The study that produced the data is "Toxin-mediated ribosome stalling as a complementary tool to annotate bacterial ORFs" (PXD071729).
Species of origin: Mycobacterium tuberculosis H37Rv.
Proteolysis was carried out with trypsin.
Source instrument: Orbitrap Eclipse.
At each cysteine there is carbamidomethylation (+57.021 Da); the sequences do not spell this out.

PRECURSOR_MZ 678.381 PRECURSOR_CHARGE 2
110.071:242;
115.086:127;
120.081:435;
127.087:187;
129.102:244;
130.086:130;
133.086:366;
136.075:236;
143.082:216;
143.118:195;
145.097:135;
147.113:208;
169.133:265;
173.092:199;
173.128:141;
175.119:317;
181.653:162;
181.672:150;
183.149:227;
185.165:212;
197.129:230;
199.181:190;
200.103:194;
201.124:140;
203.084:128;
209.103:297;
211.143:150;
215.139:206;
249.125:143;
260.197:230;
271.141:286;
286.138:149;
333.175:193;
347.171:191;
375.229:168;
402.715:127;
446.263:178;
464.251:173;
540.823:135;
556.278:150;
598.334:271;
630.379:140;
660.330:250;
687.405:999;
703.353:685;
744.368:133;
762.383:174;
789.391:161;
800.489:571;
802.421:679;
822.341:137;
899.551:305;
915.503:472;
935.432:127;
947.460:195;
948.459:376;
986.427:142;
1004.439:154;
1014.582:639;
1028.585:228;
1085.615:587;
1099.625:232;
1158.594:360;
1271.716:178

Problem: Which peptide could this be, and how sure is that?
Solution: AAQADVLGALADLK
Reliability: very strong, 99%

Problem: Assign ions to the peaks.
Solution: {"115.086": "a2", "129.102": "y1-18", "130.086": "y1-17", "143.082": "b2", "147.113": "y1", "260.197": "y2", "271.141": "b3", "286.138": "internal-ADV", "375.229": "y3", "446.263": "y4", "556.278": "b6", "598.334": "y12-18^2+", "630.379": "y6", "687.405": "y7", "800.489": "y8", "899.551": "y9", "1014.582": "y10", "1085.615": "y11"}

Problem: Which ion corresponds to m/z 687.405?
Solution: mz=687.405; ion=y7; description=the last 7 residues (GALADLK), charge 1+

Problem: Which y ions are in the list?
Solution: y1, y2, y3, y4, y6, y7, y8, y9, y10 and y11.

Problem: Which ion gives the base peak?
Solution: m/z 687.405 is labelled y7, which refers to the last 7 residues (GALADLK), charge 1+.